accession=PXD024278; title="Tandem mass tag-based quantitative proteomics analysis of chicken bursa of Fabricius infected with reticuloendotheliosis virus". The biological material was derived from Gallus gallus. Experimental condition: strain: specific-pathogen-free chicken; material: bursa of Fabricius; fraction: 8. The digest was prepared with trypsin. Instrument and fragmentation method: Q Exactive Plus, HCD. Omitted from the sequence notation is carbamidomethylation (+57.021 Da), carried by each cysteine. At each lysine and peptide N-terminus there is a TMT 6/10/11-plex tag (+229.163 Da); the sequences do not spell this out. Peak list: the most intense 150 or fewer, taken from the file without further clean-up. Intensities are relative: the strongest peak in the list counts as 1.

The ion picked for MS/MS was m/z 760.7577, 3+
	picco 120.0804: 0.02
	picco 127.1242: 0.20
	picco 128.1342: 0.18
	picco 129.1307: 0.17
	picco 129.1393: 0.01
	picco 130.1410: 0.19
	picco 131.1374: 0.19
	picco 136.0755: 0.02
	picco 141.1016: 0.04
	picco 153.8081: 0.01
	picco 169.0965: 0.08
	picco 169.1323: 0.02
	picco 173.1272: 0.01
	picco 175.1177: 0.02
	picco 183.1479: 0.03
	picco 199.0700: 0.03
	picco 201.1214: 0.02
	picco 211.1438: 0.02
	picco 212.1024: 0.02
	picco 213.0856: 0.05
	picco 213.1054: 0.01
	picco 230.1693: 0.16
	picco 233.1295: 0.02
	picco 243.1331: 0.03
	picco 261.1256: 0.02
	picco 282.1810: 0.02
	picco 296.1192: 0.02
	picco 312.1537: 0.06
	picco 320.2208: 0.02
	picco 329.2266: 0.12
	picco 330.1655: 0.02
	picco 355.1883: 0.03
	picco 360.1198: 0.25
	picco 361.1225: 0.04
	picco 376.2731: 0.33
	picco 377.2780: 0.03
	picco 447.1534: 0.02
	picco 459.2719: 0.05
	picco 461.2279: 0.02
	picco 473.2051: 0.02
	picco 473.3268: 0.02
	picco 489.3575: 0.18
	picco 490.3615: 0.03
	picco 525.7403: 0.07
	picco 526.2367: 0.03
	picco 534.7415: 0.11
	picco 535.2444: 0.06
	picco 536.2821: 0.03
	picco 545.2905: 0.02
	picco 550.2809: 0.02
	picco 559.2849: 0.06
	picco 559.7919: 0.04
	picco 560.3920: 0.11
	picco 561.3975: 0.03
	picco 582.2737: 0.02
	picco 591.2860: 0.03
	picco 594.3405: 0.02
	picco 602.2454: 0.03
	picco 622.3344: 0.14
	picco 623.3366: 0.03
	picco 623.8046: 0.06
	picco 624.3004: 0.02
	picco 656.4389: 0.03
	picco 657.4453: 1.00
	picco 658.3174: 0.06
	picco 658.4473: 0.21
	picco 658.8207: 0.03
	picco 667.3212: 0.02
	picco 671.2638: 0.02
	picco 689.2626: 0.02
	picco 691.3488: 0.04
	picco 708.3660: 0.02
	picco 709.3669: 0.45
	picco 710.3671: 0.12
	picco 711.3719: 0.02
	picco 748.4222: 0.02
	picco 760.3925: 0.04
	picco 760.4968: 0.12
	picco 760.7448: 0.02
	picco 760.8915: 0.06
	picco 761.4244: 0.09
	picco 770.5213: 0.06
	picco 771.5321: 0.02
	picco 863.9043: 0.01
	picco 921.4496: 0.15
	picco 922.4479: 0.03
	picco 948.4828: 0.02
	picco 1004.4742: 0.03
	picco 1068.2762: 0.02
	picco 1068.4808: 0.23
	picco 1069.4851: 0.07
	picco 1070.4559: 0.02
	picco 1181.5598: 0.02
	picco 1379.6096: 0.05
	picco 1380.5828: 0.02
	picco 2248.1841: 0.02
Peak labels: 376.2731 -> y1 +K | 489.3575 -> y2 +I | 560.3920 -> y3 +A | 657.4453 -> y4 +P | 329.2266 -> y4++ | 770.5213 -> y5 +I | 459.2719 -> b2 +TQ | 622.3344 -> b3 +Y | 709.3669 -> b4 +S | 921.4496 -> b6 +PD | 1068.4808 -> b7 +M[Oxidation] | 1181.5598 -> b8 +L | 691.3488 -> b4-H2O | 1379.6096 -> b10-H2O | 594.3405 -> a3 | 141.1016 -> PA-CO internal | 169.0965 -> PA internal | 173.1272 -> SL-CO internal | 183.1479 -> IP-CO internal | 201.1214 -> SL internal | 211.1438 -> IP internal | 213.0856 -> PD internal | 233.1295 -> M[Oxidation]L-CO internal | 243.1331 -> LE internal | 261.1256 -> M[Oxidation]L internal | 282.1810 -> IPA internal | 312.1537 -> LES-H2O internal | 330.1655 -> LES internal | 360.1198 -> PDM[Oxidation] internal | 447.1534 -> SPDM[Oxidation] internal | 473.2051 -> PDM[Oxidation]L internal | 602.2454 -> PDM[Oxidation]LE internal | 136.0755 -> Y immonium | 230.1693 -> intact tag | 127.1242 -> reporter | 128.1342 -> reporter | 129.1307 -> reporter | 129.1393 -> reporter | 130.1410 -> reporter | 131.1374 -> reporter | 361.1225 -> PDM[Oxidation] internal 13C | 377.2780 -> y1 13C | 490.3615 -> y2 13C | 561.3975 -> y3 13C | 623.3366 -> b3 13C | 658.4473 -> y4 13C | 710.3671 -> b4 13C | 711.3719 -> b4 13C2 | 922.4479 -> b6 13C | 1069.4851 -> b7 13C
Best candidate: TQYSPDM[Oxidation]LESLIPAIK (confidence 99%)
Elemental formula: C97[13C]8H172N20[15N]2O31S
Error: +1.1 ppm
Matched intensity: 78%
Backbone bonds with an ion: 11 of 15
Organism: Gallus gallus
Measured neutral mass: 2279.251 Da